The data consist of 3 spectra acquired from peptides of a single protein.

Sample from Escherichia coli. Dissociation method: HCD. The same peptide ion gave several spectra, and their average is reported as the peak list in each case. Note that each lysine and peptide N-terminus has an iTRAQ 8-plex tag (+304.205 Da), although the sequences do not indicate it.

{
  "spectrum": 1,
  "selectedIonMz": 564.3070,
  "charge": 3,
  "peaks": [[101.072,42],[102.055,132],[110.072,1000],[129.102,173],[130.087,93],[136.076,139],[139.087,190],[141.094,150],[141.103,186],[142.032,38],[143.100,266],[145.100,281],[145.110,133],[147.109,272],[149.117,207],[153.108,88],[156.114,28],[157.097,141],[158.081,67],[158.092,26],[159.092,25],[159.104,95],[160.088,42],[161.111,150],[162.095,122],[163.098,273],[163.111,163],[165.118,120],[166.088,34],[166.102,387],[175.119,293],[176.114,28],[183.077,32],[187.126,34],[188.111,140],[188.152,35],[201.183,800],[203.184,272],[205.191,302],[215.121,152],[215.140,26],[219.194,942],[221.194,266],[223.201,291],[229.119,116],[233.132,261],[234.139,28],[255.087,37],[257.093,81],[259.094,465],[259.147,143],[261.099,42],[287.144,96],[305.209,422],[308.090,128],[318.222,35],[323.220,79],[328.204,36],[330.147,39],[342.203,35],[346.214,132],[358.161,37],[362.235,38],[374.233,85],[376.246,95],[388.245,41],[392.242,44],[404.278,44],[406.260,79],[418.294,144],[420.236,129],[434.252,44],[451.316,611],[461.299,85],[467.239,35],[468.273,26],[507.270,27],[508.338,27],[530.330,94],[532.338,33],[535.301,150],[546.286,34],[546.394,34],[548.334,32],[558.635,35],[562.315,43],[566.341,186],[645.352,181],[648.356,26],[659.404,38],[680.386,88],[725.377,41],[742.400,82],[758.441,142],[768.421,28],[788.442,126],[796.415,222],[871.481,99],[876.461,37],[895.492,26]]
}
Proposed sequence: TEFNHIDEIIR, probability 0.99
Fragment assignments:
ion	m/z
imm(E)	102.06
imm(H)	110.07
y1-NH3	158.09
y1	175.12
intact tag	305.21
b1	406.26
b5++	467.24
y4	530.33
b2	535.30
precursor-NH3+++	558.64
y5	645.35
y6	758.44
a4	768.42
b4	796.42
y7	895.49

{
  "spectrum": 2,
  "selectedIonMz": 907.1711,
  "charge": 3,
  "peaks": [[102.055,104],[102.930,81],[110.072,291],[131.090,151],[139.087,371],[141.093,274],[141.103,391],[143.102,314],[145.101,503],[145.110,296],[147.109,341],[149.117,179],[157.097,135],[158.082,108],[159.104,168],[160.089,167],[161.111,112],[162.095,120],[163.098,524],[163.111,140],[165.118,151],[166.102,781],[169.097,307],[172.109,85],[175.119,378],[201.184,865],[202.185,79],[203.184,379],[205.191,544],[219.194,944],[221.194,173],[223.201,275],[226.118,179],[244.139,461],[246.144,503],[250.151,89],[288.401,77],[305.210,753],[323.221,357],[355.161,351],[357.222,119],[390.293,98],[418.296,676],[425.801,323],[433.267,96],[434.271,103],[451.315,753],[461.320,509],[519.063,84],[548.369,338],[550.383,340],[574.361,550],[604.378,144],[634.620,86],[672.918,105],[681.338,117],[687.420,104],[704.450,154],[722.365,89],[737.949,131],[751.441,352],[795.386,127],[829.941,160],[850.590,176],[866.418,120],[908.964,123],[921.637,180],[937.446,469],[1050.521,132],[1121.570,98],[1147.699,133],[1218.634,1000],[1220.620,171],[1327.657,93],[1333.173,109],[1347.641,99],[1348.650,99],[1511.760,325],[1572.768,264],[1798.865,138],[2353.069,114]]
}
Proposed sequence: LKAPEPQEPALAANSQSFGR, probability 0.99
Fragment assignments:
ion	m/z
imm(E)	102.06
y1	175.12
intact tag	305.21
int. EPQ	355.16
a1	390.29
b1	418.30
b2++	425.80
b3++	461.32
b5++	574.36
y6	681.34
b8++	751.44
y7	795.39
b2	850.59
y8	866.42
b3	921.64
y9	937.45
y10	1050.52
y11	1121.57
b5	1147.70
y12	1218.63
y13	1347.64
y13 iso1	1348.65
y15	1572.77
y17	1798.87

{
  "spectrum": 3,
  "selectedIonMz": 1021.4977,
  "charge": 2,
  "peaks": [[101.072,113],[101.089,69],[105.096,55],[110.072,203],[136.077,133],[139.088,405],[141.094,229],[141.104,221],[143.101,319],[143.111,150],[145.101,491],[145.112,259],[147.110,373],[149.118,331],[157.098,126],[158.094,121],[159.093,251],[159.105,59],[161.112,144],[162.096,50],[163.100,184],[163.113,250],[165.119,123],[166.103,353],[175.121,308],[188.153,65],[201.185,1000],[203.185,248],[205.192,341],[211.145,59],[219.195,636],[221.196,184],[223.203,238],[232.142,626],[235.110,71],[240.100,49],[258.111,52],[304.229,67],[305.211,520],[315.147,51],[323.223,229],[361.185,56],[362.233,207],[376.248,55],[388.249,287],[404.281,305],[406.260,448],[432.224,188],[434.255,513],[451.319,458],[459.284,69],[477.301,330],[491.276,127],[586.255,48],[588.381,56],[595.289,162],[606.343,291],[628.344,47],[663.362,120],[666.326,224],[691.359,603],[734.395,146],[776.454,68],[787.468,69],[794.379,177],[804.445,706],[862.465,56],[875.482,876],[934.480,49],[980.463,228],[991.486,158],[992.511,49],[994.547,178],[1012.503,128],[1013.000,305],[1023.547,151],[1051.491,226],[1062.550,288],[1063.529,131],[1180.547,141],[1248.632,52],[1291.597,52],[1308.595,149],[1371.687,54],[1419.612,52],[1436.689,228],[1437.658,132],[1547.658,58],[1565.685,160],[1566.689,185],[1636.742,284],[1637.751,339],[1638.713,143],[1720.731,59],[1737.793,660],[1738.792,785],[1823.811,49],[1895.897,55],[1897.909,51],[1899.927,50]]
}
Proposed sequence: TAEQQEAWQAYAEGR, probability 0.99
Fragment assignments:
ion	m/z
imm(Q)	101.07
imm(Y)	136.08
y1-NH3	158.09
imm(W)	159.09
y1	175.12
y2	232.14
int. AEG-H2O	240.10
int. AEG	258.11
intact tag	305.21
y3	361.19
b1	406.26
y4	432.22
b2-H2O	459.28
b2	477.30
y5	595.29
b3	606.34
y6	666.33
b4	734.40
y7	794.38
b5	862.47
y8	980.46
b6	991.49
precursor-H2O++	1012.50
precursor-NH3++	1013.00
y9	1051.49
b7	1062.55
y10	1180.55
b8	1248.63
y11-NH3	1291.60
y11	1308.60
y12-NH3	1419.61
y12	1436.69
y13	1565.69
y13 iso1	1566.69
y14	1636.74
y14 iso1	1637.75

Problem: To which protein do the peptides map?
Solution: DNA mismatch repair protein MutL (mutL, P23367).

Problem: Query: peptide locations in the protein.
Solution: TAEQQEAWQAYAEGR (114-128), TEFNHIDEIIR (166-176), LKAPEPQEPALAANSQSFGR (418-437).

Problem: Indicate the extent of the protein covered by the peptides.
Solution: Out of 615 residues, 46; that is 7%.